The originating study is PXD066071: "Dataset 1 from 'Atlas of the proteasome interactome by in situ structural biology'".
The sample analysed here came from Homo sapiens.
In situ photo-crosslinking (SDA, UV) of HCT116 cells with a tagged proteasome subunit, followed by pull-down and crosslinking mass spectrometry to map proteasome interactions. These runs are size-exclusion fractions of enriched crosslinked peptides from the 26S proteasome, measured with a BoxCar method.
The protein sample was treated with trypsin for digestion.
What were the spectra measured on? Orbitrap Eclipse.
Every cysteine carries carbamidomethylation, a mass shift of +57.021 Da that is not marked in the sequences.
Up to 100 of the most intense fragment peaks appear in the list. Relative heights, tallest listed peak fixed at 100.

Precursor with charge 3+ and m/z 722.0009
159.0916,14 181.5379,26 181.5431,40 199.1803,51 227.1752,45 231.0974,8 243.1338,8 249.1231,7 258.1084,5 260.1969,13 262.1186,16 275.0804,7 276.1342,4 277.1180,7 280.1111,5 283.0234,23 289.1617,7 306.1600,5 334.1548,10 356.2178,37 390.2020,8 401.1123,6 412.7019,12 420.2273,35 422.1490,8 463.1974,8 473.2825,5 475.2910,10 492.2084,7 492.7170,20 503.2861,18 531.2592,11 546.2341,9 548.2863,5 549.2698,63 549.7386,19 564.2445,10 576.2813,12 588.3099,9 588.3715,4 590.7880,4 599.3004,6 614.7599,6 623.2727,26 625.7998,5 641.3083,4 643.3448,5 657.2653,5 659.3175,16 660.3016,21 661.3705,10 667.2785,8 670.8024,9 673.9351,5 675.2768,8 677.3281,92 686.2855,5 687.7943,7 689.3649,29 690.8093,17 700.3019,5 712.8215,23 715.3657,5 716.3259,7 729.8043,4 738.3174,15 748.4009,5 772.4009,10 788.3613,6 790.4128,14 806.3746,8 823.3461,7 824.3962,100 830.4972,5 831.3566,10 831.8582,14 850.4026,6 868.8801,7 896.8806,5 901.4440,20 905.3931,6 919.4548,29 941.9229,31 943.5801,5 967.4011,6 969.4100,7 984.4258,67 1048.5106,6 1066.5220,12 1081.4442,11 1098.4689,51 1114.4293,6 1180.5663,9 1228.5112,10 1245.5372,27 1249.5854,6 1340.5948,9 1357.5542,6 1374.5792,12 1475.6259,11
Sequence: ILEFWTEFNCFQECLK
Match confidence: 99%
PTMs: only the fixed ones; Molecular formula: C100H142N22O28S2; Monoisotopic mass: 2162.9805 Da; Precursor error: +0.2 ppm; Source protein: Isoleucine--tRNA ligase, cytoplasmic (IARS1, P41252); Protein positions: 18-33; Protein's organism: Homo sapiens
Identified fragments: 159.0916 (immonium W), 199.1803 (a2+), 227.1752 (b2+), 231.0974 (internal-TE), 243.1338 (internal-LE), 249.1231 (internal-EF-CO), 258.1084 (internal-QE), 260.1969 (y2+), 262.1186 (internal-FN), 275.0804 (internal-NC), 276.1342 (internal-FQ), 277.1180 (internal-EF), 306.1600 (internal-FW-CO), 334.1548 (internal-FW), 356.2178 (b3+), 390.2020 (internal-LEF), 412.7019 (y6++), 420.2273 (y3+), 422.1490 (internal-FNC), 463.1974 (internal-EFW), 475.2910 (a4+), 492.2084 (internal-TEFN), 492.7170 (y7++), 503.2861 (b4+), 531.2592 (y4-H2O+), 549.2698 (y4+), 549.7386 (y8++), 564.2445 (internal-EFWT), 576.2813 (internal-LEFW), 614.7599 (y9-NH3++), 623.2727 (y9++), 659.3175 (y5-H2O+), 660.3016 (y5-NH3+), 661.3705 (a5+), 677.3281 (y5+), 687.7943 (y10++), 689.3649 (b5+), 716.3259 (prec-NH3+++), 729.8043 (y11-NH3++), 738.3174 (y11++), 772.4009 (b6-H2O+), 790.4128 (b6+), 824.3962 (y6+), 831.3566 (y12++), 831.8582 (y12++ isotope), 901.4440 (b7-H2O+), 919.4548 (b7+), 967.4011 (y7-NH3+), 969.4100 (y14++), 984.4258 (y7+), 1048.5106 (b8-H2O+), 1066.5220 (b8+), 1081.4442 (y8-NH3+), 1098.4689 (y8+), 1180.5663 (b9+), 1228.5112 (y9-NH3+), 1245.5372 (y9+), 1340.5948 (b10+), 1357.5542 (y10-NH3+), 1374.5792 (y10+), 1475.6259 (y11+)